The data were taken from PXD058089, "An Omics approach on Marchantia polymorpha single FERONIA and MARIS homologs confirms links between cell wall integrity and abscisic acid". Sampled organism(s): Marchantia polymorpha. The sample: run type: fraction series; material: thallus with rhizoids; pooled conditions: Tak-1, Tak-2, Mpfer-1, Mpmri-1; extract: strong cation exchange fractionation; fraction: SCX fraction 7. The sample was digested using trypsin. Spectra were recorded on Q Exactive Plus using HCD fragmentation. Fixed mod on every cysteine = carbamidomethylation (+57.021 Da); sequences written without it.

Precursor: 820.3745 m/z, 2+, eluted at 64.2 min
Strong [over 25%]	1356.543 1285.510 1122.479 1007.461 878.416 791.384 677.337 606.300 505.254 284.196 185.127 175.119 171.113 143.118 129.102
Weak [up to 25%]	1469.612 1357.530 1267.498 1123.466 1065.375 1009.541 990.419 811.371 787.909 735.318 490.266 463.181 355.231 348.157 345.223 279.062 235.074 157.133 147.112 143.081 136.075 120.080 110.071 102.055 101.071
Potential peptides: {"GILAM[Dioxidation]DESNATCGLR": "highly likely, 90%"}
Modified residues: dioxidation on M5
Molecular formula: C64H110N20O26S2
Precursor error: +0.2 ppm
Intensity explained: 82%
Source protein: Fructose-bisphosphate aldolase (AXG93_4542s1060, A0A176W271)
Species: Marchantia polymorpha
Precursor neutral mass: 1638.734 Da
Order not fixed by the main ion series: G1-I2, G13-L14
Assigned peaks:
- y1+ +R, 175.12
- y3+ +GL, 345.22
- y4+ +C, 505.25
- y5+ +T, 606.30
- y6+ +A, 677.34
- y7+ +N, 791.38
- y8+ +S, 878.42
- y9+ +E, 1007.46
- y10+ +D, 1122.48
- y11+ +M[Dioxidation], 1285.51
- y12+ +A, 1356.54
- y13+ +L, 1469.61
- y13++, 735.32
- b2+ +GI, 171.11
- b3+ +L, 284.20
- b4+ +A, 355.23
- y9-NH3+, 990.42
- y11-H2O+, 1267.50
- a2+, 143.12
- precursor-H2O++, 811.37
- int(LA-CO), 157.13
- int(LA), 185.13
- int(AM[Dioxidation]), 235.07
- int(M[Dioxidation]D), 279.06
- int(LAM[Dioxidation]), 348.16
- int(LAM[Dioxidation]D), 463.18
- immonium E, 102.06